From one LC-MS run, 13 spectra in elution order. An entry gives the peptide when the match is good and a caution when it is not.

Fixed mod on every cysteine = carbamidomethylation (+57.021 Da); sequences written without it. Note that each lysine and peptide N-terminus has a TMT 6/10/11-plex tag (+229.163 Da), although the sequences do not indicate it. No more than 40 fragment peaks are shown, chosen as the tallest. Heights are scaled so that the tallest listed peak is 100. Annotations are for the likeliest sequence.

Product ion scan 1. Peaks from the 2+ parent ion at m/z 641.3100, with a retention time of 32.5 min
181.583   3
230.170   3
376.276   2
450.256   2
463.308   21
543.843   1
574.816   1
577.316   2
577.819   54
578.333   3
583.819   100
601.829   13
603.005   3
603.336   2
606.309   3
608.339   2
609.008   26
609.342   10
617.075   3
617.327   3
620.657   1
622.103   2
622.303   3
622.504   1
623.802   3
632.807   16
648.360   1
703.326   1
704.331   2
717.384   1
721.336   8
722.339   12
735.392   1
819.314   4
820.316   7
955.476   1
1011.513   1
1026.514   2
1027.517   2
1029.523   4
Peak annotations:
* 376.276 = y1 +K
* 463.308 = y2 +S
* 578.333 = y3 +D
* 450.256 = b2 +GY
* 819.314 = b5 +SS[Phospho]D
* 606.309 = b4-H3PO4
* 721.336 = b5-H3PO4
* 230.170 = whole tag
Interpretation: GYSS[Phospho]DSK [0.50]; else GYS[Phospho]SDSK [0.50]
Source protein: Erythrocyte membrane-associated antigen (PF3D7_0422200, Q8IFP4)

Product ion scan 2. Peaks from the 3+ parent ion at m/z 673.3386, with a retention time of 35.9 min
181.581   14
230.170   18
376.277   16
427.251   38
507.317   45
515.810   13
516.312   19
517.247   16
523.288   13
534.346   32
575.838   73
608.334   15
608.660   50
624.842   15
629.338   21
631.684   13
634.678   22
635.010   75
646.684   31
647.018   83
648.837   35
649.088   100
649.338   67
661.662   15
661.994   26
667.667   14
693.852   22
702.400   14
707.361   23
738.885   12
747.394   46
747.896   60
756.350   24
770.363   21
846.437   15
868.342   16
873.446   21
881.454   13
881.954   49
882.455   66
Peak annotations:
* 376.277 = y1 +K
* 507.317 = y2 +M
* 575.838 = y6++
* 747.394 = y9++ +NND
* 868.342 = b5
* 756.350 = b9++
* 624.842 = y7-NH3++
* 738.885 = y9-NH3++
* 427.251 = b2-H3PO4
* 770.363 = b5-H3PO4
* 707.361 = b9-H3PO4++
* 667.667 = prec-NH3+++
* 230.170 = whole tag
* 747.896 = y9++ isotope
Interpretation: NT[Phospho]NNDNKGDMK [0.90]
Formula: C71[13C]12H140N20[15N]3O30PS | Explained intensity: 33% | Bond coverage: 4 of 10 | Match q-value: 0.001 | Source protein: H(+)-exporting diphosphatase (PF3D7_1235200, Q8I570)

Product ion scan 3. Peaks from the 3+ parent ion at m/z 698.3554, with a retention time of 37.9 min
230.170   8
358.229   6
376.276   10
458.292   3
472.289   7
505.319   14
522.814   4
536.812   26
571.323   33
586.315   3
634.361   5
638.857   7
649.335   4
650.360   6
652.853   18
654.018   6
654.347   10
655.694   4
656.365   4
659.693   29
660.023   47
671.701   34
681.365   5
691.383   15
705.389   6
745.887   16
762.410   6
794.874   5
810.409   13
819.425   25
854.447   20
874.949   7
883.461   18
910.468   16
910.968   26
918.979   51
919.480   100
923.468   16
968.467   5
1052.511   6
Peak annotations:
* 376.276 = y1 +K
* 505.319 = y2 +E
* 634.361 = y3 +E
* 691.383 = y4 +G
* 854.447 = y5 +Y
* 358.229 = b1 +Q
* 586.315 = b3 +NN
* 472.289 = b4++ +K
* 536.812 = b5++ +E
* 794.874 = b9++
* 923.468 = y6-H3PO4
* 1052.511 = y7-H3PO4
* 705.389 = y8-H3PO4++
* 762.410 = y9-H3PO4++
* 819.425 = y10-H3PO4++
* 571.323 = b6-H3PO4++
* 652.853 = b7-H3PO4++
* 681.365 = b8-H3PO4++
* 745.887 = b9-H3PO4++
* 810.409 = b10-H3PO4++
* 230.170 = whole tag
Interpretation: QNNKES[Phospho]YGEEK [0.99]
Formula: C78[13C]12H145N19[15N]3O32P | Explained intensity: 41% | Bond coverage: 9 of 10 | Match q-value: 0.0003 | Source protein: Rhoptry protein (PF3D7_1466900, Q8IKG8)

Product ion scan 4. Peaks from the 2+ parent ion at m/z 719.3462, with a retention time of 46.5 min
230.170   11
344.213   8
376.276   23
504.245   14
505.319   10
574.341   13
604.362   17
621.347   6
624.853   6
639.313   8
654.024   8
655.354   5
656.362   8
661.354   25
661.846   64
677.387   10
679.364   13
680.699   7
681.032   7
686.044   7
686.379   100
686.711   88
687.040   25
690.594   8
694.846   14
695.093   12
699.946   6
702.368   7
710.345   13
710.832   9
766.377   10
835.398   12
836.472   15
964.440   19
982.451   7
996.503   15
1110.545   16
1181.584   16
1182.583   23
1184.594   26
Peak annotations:
* 376.276 = y1 +K
* 505.319 = y2 +E
* 344.213 = b1 +N
* 504.245 = b2 +C
* 766.377 = b4 +YV
* 574.341 = y3-H3PO4
* 836.472 = y5-H3PO4
* 996.503 = y6-H3PO4
* 835.398 = b5-H3PO4
* 964.440 = b6-H3PO4
* 639.313 = a3
* 710.345 = prec-H2O++
* 710.832 = prec-NH3++
* 230.170 = whole tag
Interpretation: NCYVS[Phospho]EK [0.99]
Formula: C53[13C]8H99N12[15N]2O21PS | Explained intensity: 26% | Bond coverage: 5 of 6 | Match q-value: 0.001 | Source protein: Uncharacterized protein (PF3D7_1013200, Q8IJR3)

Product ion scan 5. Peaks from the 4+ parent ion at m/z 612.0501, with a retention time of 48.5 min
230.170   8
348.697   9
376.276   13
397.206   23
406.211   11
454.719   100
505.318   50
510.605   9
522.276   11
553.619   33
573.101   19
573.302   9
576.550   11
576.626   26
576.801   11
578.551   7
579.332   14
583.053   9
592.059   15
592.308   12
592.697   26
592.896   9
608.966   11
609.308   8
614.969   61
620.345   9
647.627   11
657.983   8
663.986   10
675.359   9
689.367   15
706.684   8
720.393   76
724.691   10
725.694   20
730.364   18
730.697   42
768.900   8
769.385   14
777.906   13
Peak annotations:
* 376.276 = y1 +K
* 505.318 = y2 +E
* 620.345 = y3 +D
* 769.385 = y8++
* 522.276 = b2 +YE
* 397.206 = b4++ +RD
* 454.719 = b5++ +D
* 510.605 = b8+++ +TKY
* 553.619 = b9+++ +E
* 647.627 = b11+++ +S[Phospho]D
* 689.367 = y4-H3PO4
* 720.393 = y8-H3PO4++
* 777.906 = y9-H3PO4++
* 675.359 = b7-NH3++
* 230.170 = whole tag
Interpretation: YERDDTKYES[Phospho]DEK [0.98]
Formula: C94[13C]12H165N21[15N]3O39P | Explained intensity: 50% | Bond coverage: 8 of 12 | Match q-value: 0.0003 | Source protein: Ubiquitin-like protein, putative (PF3D7_0922100, Q8I2T2)

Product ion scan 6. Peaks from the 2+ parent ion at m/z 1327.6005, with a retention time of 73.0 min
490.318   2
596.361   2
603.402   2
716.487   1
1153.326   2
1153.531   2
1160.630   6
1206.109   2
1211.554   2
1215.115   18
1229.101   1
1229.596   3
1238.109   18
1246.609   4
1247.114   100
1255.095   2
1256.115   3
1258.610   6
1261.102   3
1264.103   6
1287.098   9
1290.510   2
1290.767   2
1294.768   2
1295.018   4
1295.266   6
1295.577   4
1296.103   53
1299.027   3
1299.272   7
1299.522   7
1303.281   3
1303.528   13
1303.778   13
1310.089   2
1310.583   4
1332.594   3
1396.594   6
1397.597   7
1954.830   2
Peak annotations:
* 490.318 = y2 +NK
* 603.402 = y3 +I
* 716.487 = y4 +I
* 1258.610 = y8
* 1396.594 = b10
* 1160.630 = y8-H3PO4
* 1332.594 = b10-CH4SO
* 1397.597 = b10 isotope
Interpretation: TM[Oxidation]LEM[Oxidation]NGNEDSCQS[Phospho]IINK [0.30]; else TM[Oxidation]LEM[Oxidation]NGNEDS[Phospho]CQSIINK [0.30]

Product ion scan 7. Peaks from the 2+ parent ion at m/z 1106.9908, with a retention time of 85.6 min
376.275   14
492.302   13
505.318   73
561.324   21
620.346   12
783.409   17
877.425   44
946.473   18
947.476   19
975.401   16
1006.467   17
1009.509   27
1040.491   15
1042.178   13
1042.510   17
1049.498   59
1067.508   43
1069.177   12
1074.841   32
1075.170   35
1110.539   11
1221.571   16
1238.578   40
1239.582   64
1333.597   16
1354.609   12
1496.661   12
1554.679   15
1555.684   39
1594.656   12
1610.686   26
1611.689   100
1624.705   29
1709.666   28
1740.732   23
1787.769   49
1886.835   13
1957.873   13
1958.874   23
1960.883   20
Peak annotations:
* 376.275 = y1 +K
* 505.318 = y2 +E
* 620.346 = y3 +D
* 783.409 = y4 +Y
* 946.473 = y5 +Y
* 1238.578 = y7 +EY
* 1554.679 = y10 +SND
* 492.302 = b2 +VY
* 975.401 = b6
* 561.324 = b3-H3PO4
* 877.425 = b6-H3PO4
* 1006.467 = b7-H3PO4
* 1610.686 = b11-H3PO4
* 947.476 = y5 isotope
Interpretation: VYS[Phospho]SNDEYYYDEK [0.98]
Formula: C91[13C]8H140N17[15N]2O36P | Explained intensity: 32% | Bond coverage: 8 of 12 | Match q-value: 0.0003 | Source protein: PH domain-containing protein (PF3D7_1141300, Q8IHV2)

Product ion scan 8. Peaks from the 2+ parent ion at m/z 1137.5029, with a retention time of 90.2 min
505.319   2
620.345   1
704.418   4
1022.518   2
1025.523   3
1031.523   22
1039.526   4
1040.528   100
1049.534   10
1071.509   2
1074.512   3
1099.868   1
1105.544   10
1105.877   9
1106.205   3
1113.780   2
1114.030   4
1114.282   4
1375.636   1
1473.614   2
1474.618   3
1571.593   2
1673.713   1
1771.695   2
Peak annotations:
* 505.319 = y2 +EK
* 620.345 = y3 +D
* 704.418 = b4
Interpretation: VLFDS[Phospho]SS[Phospho]EREDDEK [0.25]; else VLFDS[Phospho]S[Phospho]SEREDDEK [0.20]; else VLFDSS[Phospho]S[Phospho]EREDDEK [0.10]

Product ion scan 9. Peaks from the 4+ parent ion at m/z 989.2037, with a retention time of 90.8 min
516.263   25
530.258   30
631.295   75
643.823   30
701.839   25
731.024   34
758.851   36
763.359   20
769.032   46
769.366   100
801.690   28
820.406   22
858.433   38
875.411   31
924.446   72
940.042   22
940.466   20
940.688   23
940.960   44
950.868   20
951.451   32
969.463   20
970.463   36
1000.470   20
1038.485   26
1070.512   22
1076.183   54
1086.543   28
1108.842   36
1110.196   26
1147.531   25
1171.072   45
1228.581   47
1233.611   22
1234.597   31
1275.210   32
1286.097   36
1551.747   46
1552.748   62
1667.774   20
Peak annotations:
* 530.258 = y4
* 858.433 = y7 +NIT
* 1086.543 = y9 +VE
* 1233.611 = y10 +F
* 1551.747 = y13 +GNF
* 516.263 = b3 +NGD
* 631.295 = b4 +D
* 801.690 = b15+++
* 969.463 = y8-H2O
* 643.823 = b8-H3PO4++
* 758.851 = b10-H3PO4++
* 1552.748 = y13 isotope
Interpretation: NGDDNKS[Phospho]DDDNKSDDGNFFVENITPEER [0.85]
Formula: C153[13C]12H253N41[15N]3O66P | Explained intensity: 31% | Bond coverage: 7 of 27 | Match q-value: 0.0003 | Source protein: Uncharacterized protein (PF3D7_0507800, Q8I425)

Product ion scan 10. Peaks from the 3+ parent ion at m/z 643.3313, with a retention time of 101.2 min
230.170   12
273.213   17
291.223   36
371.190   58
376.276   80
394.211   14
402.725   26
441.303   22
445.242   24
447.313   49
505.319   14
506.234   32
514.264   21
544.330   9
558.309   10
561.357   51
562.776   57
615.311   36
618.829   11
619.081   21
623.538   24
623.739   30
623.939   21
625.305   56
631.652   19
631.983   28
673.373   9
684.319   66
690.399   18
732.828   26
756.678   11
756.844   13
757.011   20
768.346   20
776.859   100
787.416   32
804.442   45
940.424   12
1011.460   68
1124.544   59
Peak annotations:
* 376.276 = y1 +K
* 447.313 = y2 +A
* 561.357 = y3 +N
* 690.399 = y4 +E
* 804.442 = y5 +N
* 402.725 = y5++
* 940.424 = b6
* 1011.460 = b7 +A
* 1124.544 = b8 +I
* 544.330 = y3-NH3
* 673.373 = y4-NH3
* 787.416 = y5-NH3
* 394.211 = y5-NH3++
* 230.170 = whole tag
Interpretation: LSS[Phospho]VEDAINENAK [0.60]; else LS[Phospho]SVEDAINENAK [0.35]
Source protein: AP-3 complex subunit mu, putative (PF3D7_1440700, Q8IL63)

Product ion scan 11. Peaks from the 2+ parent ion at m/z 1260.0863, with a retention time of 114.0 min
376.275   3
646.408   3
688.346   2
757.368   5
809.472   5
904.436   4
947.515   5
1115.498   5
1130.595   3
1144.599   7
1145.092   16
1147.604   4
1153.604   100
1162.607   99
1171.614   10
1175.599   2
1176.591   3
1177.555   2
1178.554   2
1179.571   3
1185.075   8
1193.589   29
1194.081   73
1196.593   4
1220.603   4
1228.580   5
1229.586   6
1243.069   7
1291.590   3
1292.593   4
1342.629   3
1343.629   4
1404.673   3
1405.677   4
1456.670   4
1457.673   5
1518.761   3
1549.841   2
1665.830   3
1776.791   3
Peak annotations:
* 376.275 = y1 +K
* 646.408 = y4 +GNV
* 809.472 = y5 +Y
* 1177.555 = y8 +NSS[Phospho]
* 1291.590 = y9 +N
* 1404.673 = y10 +L
* 688.346 = b4
* 1115.498 = b7 +S[Phospho]FL
* 1228.580 = b8 +L
* 1342.629 = b9 +N
* 1456.670 = b10 +N
* 757.368 = b5-H3PO4
* 904.436 = b6-H3PO4
* 1130.595 = b8-H3PO4
* 1178.554 = y8 isotope
* 1229.586 = b8 isotope
* 1292.593 = y9 isotope
* 1343.629 = b9 isotope
* 1405.677 = y10 isotope
* 1457.673 = b10 isotope
Interpretation: TENNS[Phospho]FLLNNSS[Phospho]YGNVK [0.65]; else TENNS[Phospho]FLLNNS[Phospho]SYGNVK [0.30]
Source protein: Kelch protein K13 (PF3D7_1343700, Q8IDQ2)

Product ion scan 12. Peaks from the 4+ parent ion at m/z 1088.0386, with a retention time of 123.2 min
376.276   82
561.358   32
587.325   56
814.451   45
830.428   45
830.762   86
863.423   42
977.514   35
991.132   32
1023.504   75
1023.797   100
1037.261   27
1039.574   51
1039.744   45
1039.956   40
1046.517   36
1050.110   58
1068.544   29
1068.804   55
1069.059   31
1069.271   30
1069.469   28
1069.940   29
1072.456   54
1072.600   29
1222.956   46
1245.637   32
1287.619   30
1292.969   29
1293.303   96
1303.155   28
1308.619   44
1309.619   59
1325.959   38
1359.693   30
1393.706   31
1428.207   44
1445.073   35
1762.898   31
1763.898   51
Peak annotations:
* 376.276 = y1 +K
* 587.325 = b3 +IED
* 814.451 = b5 +NI
* 977.514 = b6 +Y
* 1308.619 = b9 +SED
* 1762.898 = b13
* 1309.619 = b9 isotope
* 1763.898 = b13 isotope
Interpretation: IEDNIYSEDLLIDNEEKYES[Phospho]EKYEEDK [0.45]; else IEDNIYSEDLLIDNEEKYESEKY[Phospho]EEDK [0.30]; else IEDNIYSEDLLIDNEEKY[Phospho]ESEKYEEDK [0.15]
Source protein: Uncharacterized protein (PF3D7_1034500, Q8IJ65)

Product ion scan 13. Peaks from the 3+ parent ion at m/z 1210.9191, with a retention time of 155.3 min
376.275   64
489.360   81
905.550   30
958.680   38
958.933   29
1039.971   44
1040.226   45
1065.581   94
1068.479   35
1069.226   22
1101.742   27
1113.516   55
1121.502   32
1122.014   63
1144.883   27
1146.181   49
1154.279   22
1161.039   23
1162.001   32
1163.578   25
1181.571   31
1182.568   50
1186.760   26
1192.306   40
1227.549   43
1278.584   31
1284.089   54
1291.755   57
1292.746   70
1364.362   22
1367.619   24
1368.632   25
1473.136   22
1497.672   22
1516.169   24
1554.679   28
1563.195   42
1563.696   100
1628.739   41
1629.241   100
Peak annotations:
* 376.275 = y1 +K
* 489.360 = y2 +L
* 905.550 = y6
* 1065.581 = y7 +C
* 1291.755 = y9 +II
* 1068.479 = b7
* 1181.571 = b8 +L
* 1367.619 = b10 +GE
* 1368.632 = b10 isotope
Interpretation: IISS[Phospho]DNELGEENEEEENVIICTDSILK [0.45]; else IIS[Phospho]SDNELGEENEEEENVIICTDSILK [0.45]
Source protein: Uncharacterized protein (PF3D7_0615000, C6KSZ1)

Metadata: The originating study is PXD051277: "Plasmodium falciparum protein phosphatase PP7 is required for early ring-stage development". The sample material stems from Plasmodium falciparum 3D7. The sample: strain: 3D7 DiCre PP7-HA:loxP; material: schizonts (saponin-lysed parasite pellet); medium: RPMI 1640 with Albumax II in human erythrocytes; extract: SMOAC phosphopeptide enrichment, basic reversed-phase fractionation; tmt channels: vehicle (DMSO) vs rapamycin-induced PP7 disruption, 5 each; fraction: fraction 4. Digestion was done with trypsin. Fragment spectra were generated by CID and measured on Orbitrap Eclipse.